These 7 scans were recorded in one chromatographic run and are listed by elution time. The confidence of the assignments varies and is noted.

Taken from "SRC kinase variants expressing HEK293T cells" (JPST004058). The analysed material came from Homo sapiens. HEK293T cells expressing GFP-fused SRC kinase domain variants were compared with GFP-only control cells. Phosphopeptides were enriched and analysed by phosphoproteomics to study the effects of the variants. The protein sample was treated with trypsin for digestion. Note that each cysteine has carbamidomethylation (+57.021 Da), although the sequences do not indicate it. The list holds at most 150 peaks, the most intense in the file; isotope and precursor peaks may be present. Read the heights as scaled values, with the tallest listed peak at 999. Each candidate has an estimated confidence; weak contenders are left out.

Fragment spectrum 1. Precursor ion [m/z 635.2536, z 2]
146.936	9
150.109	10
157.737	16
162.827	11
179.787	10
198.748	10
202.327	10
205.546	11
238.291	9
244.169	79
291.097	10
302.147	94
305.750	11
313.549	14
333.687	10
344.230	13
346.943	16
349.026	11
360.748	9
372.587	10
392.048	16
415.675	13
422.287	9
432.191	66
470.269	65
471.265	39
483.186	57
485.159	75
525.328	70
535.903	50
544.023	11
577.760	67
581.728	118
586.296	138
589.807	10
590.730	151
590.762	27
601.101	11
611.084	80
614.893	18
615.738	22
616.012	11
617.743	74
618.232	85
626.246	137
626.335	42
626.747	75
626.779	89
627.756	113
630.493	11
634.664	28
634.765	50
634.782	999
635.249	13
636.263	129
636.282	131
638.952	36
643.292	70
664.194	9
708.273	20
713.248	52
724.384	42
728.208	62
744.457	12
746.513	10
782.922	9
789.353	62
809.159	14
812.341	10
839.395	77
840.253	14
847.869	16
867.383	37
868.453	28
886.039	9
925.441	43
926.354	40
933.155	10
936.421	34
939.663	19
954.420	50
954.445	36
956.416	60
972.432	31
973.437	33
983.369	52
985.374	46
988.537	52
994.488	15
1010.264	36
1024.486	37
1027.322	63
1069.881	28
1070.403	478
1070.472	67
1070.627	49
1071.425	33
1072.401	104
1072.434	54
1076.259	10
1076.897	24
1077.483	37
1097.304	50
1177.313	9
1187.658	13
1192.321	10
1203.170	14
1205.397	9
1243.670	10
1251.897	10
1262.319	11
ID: AQSGSDSS[+79.9663]PEPK
Est. probability: 0.45
Could also be: AQSGS[+79.9663]DSSPEPK (prob. 0.30); AQSGSDS[+79.9663]SPEPK (prob. 0.15)
Observed mass: 1268.493 Da
Fragment matches (first sequence):
- 244.17: y2
- 470.27: y4
- 483.19: y9-H2O++
- 590.73: y11-H2O++
- 626.25: p-H2O++
- 626.75: p-H2O++ isotope
- 926.35: y8
- 972.43: y10-H3PO4
- 973.44: y10-H3PO4 isotope
- 983.37: y9
- 1070.40: y10

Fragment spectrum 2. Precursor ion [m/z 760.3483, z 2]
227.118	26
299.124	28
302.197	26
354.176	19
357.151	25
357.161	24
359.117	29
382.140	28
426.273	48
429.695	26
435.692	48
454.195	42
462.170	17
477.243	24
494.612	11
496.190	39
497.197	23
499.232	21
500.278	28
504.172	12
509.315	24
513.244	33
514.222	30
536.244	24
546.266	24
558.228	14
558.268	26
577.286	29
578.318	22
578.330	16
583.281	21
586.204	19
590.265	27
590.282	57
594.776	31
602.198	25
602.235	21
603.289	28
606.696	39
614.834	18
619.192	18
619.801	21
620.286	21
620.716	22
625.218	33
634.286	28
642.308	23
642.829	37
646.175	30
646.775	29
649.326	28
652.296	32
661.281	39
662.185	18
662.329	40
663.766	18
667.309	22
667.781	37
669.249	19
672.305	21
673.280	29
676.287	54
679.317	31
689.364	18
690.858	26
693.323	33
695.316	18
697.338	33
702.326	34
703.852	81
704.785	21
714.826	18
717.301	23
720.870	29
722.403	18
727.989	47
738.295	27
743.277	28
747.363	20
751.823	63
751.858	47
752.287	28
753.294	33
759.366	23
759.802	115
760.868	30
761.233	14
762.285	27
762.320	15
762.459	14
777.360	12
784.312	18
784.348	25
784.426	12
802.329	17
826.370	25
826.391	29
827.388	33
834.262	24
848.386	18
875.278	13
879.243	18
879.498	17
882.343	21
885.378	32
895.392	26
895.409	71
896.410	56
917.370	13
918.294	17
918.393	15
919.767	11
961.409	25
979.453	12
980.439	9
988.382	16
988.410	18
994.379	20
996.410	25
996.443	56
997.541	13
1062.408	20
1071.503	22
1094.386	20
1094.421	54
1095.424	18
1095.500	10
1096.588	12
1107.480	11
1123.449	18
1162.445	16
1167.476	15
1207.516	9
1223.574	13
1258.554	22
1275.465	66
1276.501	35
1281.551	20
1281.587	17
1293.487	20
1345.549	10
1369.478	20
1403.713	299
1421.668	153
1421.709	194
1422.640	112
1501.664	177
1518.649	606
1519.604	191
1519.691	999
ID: VVNITS[+79.9663]PGHDASSR
Est. probability: 0.60
Could also be: VVNIT[+79.9663]SPGHDASSR (prob. 0.30)
Observed mass: 1518.682 Da
Fragment matches (first sequence):
- 426.27: b4
- 509.32: b5-H2O
- 661.28: y12++
- 672.31: y6
- 673.28: b13++
- 751.82: p-NH3++
- 826.37: y8
- 848.39: b8
- 895.41: y9-H3PO4
- 896.41: y9-H3PO4 isotope
- 996.44: y10-H3PO4
- 1094.42: y10
- 1095.42: y10 isotope
- 1207.52: y11
- 1223.57: y12-H3PO4
- 1258.55: b12
- 1519.69: p

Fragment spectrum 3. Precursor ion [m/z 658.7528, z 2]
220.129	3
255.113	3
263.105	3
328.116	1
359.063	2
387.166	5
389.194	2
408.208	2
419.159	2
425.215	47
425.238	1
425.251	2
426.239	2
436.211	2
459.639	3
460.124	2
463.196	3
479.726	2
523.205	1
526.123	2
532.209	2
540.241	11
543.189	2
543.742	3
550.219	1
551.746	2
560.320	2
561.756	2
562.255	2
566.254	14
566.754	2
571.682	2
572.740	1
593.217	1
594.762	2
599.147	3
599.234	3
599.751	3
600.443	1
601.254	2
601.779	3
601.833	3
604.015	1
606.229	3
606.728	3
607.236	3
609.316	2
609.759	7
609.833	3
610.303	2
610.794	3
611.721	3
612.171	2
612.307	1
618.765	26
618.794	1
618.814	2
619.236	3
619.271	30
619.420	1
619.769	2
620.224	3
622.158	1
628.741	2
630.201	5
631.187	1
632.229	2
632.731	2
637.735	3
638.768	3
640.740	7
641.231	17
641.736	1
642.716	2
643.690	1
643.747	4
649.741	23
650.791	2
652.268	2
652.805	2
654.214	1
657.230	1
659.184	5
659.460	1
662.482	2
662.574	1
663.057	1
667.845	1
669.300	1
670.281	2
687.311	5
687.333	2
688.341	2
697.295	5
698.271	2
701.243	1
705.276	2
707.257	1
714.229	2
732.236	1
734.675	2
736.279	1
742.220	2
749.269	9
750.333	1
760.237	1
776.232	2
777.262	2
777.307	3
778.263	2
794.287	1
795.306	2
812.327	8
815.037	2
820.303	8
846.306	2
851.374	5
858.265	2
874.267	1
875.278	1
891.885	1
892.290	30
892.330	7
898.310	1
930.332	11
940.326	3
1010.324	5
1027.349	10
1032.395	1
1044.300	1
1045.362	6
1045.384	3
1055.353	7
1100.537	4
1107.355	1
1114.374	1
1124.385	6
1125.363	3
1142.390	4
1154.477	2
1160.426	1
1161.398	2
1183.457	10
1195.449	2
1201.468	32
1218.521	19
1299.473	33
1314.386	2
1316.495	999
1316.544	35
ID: DRDY[+79.9663]FDYSR
Est. probability: 0.90
Monoisotopic mass: 1315.4870 Da; Backbone bonds with an ion: 8 of 8; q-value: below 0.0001; Observed mass: 1315.491 Da
Fragment matches:
- 387.17: b3
- 425.22: y3
- 540.24: y4
- 609.76: p-H3PO4++
- 649.74: p-H2O++
- 669.30: y5-H2O
- 670.28: y5-NH3
- 687.31: y5
- 749.27: a5
- 760.24: b5-NH3
- 777.26: b5
- 778.26: b5 isotope
- 892.29: b6
- 930.33: y6
- 1027.35: y7-H2O
- 1045.36: y7
- 1055.35: b7
- 1125.36: b8-NH3
- 1142.39: b8
- 1183.46: y8-H2O
- 1201.47: y8
- 1316.50: p

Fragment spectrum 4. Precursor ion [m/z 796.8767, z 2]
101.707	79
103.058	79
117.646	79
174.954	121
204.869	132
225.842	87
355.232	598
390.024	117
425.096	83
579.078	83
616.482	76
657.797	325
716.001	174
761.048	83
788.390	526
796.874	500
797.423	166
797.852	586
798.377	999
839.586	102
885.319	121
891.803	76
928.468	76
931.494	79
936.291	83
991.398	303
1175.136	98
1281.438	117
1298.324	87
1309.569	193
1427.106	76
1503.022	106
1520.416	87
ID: IGLATAGEPY[+79.9663]HDIR
Est. probability: 0.50
Could also be: IGLAT[+79.9663]AGEPYHDIR (prob. 0.10); another sequence or form (prob. 0.40)
Observed mass: 1591.739 Da
Fragment matches (first sequence):
- 355.23: b4
- 796.87: p++
- 991.40: y7-H2O
- 1309.57: y11

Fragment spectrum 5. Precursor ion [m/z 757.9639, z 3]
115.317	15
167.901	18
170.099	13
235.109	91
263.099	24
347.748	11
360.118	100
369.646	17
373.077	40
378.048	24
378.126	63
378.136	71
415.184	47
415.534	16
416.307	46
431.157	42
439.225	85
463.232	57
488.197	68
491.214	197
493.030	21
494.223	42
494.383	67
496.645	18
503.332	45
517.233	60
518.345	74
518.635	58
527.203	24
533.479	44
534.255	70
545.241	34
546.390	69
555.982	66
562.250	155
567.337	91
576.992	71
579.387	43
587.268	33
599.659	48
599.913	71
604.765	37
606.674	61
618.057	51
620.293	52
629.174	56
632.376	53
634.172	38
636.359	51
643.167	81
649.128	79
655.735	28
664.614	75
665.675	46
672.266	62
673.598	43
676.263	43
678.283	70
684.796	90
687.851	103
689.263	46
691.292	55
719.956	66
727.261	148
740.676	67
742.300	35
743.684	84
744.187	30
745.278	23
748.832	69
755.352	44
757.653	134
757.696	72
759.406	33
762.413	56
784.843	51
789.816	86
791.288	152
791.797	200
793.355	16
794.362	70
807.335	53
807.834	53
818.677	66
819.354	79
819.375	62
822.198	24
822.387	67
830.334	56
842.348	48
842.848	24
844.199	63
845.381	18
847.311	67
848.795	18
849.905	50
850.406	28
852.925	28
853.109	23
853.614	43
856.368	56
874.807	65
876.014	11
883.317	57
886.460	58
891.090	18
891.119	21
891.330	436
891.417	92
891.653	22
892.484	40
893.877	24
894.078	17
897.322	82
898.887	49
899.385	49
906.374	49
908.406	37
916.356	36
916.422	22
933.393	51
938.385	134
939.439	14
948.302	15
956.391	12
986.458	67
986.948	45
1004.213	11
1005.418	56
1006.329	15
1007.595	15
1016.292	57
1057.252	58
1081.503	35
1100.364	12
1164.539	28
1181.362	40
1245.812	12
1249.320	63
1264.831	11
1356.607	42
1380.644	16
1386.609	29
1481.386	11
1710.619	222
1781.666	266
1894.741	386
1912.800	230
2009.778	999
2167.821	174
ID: DFDIAEQNES[+79.9663]S[+79.9663]DEESLRK
Est. probability: 0.98
Monoisotopic mass: 2270.8617 Da; Backbone bonds with an ion: 9 of 17; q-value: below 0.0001; Observed mass: 2270.870 Da
Fragment matches:
- 235.11: a2
- 263.10: b2
- 360.12: b3-H2O
- 378.13: b3
- 491.21: b4
- 503.33: y4
- 534.26: a5
- 562.25: b5
- 632.38: y5
- 678.28: y11-H3PO4++
- 691.29: b6
- 727.26: y11++
- 742.30: y12-H3PO4++
- 791.29: y12++
- 819.35: b7
- 842.35: y14-H3PO4++
- 842.85: y14-H3PO4++ isotope
- 847.31: y13-NH3++
- 891.33: y14++
- 898.89: y15-H3PO4++
- 899.39: y15-H3PO4++ isotope
- 916.36: b8-NH3
- 933.39: b8
- 956.39: y16-H3PO4++
- 1710.62: y13
- 1781.67: y14
- 1894.74: y15
- 2009.78: y16

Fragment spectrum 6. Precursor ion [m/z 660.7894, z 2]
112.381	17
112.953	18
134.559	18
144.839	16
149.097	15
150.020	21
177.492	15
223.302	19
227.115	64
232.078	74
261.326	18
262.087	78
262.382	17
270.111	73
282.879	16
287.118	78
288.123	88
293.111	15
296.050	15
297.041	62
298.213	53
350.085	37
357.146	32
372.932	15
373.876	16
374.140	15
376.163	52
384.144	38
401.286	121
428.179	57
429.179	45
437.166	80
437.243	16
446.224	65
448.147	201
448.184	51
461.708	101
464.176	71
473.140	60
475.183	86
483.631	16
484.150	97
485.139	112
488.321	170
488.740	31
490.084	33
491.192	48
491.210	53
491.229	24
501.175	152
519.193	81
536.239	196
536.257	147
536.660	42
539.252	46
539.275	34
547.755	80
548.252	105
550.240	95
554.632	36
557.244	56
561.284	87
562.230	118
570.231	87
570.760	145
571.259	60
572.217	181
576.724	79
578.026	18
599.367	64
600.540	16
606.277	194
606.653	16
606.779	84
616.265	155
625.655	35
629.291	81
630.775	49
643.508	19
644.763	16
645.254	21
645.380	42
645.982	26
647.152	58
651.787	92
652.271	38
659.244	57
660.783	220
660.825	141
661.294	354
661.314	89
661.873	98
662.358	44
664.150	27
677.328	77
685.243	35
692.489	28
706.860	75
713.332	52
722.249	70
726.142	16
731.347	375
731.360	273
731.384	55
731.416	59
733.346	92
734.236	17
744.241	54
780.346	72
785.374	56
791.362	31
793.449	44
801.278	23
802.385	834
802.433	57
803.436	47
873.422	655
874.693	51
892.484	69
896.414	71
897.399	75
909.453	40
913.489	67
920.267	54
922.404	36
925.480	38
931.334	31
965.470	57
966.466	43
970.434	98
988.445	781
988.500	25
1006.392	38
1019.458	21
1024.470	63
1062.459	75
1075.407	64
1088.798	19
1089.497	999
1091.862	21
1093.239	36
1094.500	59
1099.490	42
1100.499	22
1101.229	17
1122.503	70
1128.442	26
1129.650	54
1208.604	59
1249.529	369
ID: ACTDAAY[+79.9663]SLLR
Est. probability: 0.99
Monoisotopic mass: 1319.5581 Da; Backbone bonds with an ion: 8 of 10; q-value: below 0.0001; Observed mass: 1319.564 Da
Fragment matches:
- 232.08: b2
- 262.09: int(CT)
- 401.29: y3
- 448.15: b4
- 473.14: int(AAY[+79.9663]S)
- 488.32: y4
- 491.19: a5
- 501.18: b5-H2O
- 519.19: b5
- 536.24: y9-H2O++
- 572.22: b6-H2O
- 616.27: y10-H2O++
- 651.79: p-H2O++
- 652.27: p-NH3++
- 660.78: p++
- 713.33: y5-H2O
- 731.35: y5
- 802.39: y6
- 873.42: y7
- 970.43: y8-H2O
- 988.45: y8
- 1089.50: y9
- 1128.44: b10-H2O
- 1249.53: y10

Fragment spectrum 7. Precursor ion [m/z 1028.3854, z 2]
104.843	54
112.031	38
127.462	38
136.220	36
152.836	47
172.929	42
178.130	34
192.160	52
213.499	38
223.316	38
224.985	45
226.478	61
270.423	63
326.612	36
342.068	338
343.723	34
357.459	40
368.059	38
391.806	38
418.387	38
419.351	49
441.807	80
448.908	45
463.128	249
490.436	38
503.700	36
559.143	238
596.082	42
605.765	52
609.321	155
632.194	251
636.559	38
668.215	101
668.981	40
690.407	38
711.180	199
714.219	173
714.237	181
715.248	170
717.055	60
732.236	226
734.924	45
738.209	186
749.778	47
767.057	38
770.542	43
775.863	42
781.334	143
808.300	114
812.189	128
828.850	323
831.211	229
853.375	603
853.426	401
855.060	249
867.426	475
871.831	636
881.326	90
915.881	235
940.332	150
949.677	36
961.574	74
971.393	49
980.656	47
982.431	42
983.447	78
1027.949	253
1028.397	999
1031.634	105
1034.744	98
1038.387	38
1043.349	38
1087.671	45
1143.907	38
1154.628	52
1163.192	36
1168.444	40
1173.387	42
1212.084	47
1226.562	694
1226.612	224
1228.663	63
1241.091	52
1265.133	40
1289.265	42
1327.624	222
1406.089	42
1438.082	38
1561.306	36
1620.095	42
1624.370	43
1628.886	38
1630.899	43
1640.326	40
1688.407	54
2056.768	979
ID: ESS[+79.9663]DDDTPFDGSNYLADK
Est. probability: 0.50
Could also be: ES[+79.9663]SDDDTPFDGSNYLADK (prob. 0.35); another sequence or form (prob. 0.15)
Observed mass: 2054.756 Da
Fragment matches (first sequence):
- 609.32: y5
- 732.24: b7-H3PO4
- 812.19: b7-H2O
- 867.43: y8
- 982.43: y9
- 1226.56: y11
- 1327.62: y12